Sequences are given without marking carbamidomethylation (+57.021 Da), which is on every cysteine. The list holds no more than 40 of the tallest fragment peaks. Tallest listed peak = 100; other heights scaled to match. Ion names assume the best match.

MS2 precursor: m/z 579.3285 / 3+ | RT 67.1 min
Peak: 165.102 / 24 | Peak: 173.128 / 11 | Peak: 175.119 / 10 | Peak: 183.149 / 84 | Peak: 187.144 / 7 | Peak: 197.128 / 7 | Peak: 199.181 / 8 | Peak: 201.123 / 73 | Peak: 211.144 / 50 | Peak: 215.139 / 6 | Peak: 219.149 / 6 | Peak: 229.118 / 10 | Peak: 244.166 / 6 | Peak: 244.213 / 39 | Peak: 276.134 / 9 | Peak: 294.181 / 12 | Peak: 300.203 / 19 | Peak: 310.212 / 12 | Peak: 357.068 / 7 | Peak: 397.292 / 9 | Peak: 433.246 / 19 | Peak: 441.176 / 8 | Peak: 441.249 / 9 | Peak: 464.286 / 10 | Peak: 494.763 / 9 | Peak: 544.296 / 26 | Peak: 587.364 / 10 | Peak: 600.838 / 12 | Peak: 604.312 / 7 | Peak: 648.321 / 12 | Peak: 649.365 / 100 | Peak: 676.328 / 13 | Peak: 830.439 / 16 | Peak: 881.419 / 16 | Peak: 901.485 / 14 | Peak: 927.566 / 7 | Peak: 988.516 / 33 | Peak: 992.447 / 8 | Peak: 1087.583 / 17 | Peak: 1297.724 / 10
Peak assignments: 649.365 [y13 2+]; 183.149 [internal IP-CO]; 201.123 [a2]; 211.144 [internal IP]; 988.516 [y10]; 544.296 [y11 2+]; 1087.583 [y11]; 901.485 [y9]; 294.181 [y5 2+]; 310.212 [internal PLV]; 600.838 [y12 2+]; 1297.724 [y13]; 175.119 [y1]; 229.118 [b2]; 587.364 [y5]; 494.763 [y10 2+]
Suggested sequence: DIPIPLVSAGADKGNLR
Reliability: 0.99
Molecular formula: C76H130N22O24
Calculated monoisotopic mass: 1734.9628 Da
Share of listed intensity explained: 63%
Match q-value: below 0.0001
Protein's organism: Entamoeba histolytica
Precursor neutral mass: 1734.964 Da
Order taken from the database: D1-I2, P3-I4, A9-D12, K13-L16

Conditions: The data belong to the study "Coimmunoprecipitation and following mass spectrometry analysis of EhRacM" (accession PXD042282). The sample originates from Entamoeba histolytica HM-1:IMSS. Experimental condition: strain: HM-1:IMSS; material: trophozoites; genotype: empty vector (pEhEx-HA mock); treatment: DSP crosslinking; medium: BIS medium; extract: anti-HA co-immunoprecipitation eluate. Enzyme: trypsin. The mass spectrometer used for acquisition was Orbitrap Fusion Lumos.